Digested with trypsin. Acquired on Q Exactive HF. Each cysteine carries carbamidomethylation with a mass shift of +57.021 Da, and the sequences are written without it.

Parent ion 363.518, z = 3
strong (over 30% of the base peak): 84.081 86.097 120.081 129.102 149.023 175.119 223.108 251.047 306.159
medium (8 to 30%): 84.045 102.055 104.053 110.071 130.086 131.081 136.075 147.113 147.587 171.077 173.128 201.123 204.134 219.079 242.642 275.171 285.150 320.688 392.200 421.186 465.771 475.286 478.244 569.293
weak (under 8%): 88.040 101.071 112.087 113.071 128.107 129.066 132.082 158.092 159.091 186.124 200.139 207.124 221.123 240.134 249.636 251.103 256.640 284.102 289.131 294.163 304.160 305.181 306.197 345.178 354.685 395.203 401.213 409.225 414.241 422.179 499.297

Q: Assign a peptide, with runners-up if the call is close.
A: HRFAGVDMR - almost certain

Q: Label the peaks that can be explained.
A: imm(D) 88.040, imm(M) 104.053, imm(H) 110.071, imm(R-NH3) 112.087, imm(F) 120.081, b2^2+ 147.587, y1-NH3 158.092, y1 175.119, b3^2+ 221.123, b4^2+ 256.640, b5^2+ 285.150, y2-NH3 289.131, b2 294.163, y2 306.159, b7^2+ 392.200, y3 421.186, b5 569.293

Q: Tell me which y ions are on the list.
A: y1, y2 and y3.